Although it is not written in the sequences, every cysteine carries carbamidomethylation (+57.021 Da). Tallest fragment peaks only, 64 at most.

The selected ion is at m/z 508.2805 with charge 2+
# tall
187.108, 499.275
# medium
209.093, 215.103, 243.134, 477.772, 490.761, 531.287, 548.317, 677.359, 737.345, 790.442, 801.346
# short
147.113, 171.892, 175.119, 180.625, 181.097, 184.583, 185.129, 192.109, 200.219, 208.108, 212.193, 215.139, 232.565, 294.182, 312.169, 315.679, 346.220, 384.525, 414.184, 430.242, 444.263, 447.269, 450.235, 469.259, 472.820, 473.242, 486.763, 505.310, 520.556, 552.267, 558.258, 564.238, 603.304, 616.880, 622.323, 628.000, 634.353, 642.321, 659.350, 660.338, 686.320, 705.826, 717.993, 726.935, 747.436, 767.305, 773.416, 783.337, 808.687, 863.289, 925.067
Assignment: QPLETTK[Carbamyl]R (good)
Modified residues: carbamylation on K7 | Explained intensity: 48% | Observed mass: 1014.546 Da
Peaks accounted for: y1 +R at 175.119 | y2 +K[Carbamyl] at 346.220 | y3 +T at 447.269 | y4 +T at 548.317 | y5 +E at 677.359 | y6 +L at 790.442 | y3-NH3 at 430.242 | y4-NH3 at 531.287 | y5-H2O at 659.350 | y5-NH3 at 660.338 | y6-NH3 at 773.416 | b2-H2O at 208.108 | b2-NH3 at 209.093 | b4-H2O at 450.235 | b5-NH3 at 552.267 | precursor-H2O++ at 499.275 | internal LE-CO at 215.139 | internal LE at 243.134

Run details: Organism of origin: Dehalococcoides mccartyi CBDB1. Urea lysis with freeze/thaw and sonication, DTT/IAA, trypsin digestion, C18 desalting; acetyl-lysine peptides enriched with PTMScan antibody beads; nanoLC C18 100 min gradient, Orbitrap Fusion or Q Exactive HF, HCD data-dependent acquisition. Enzyme: trypsin.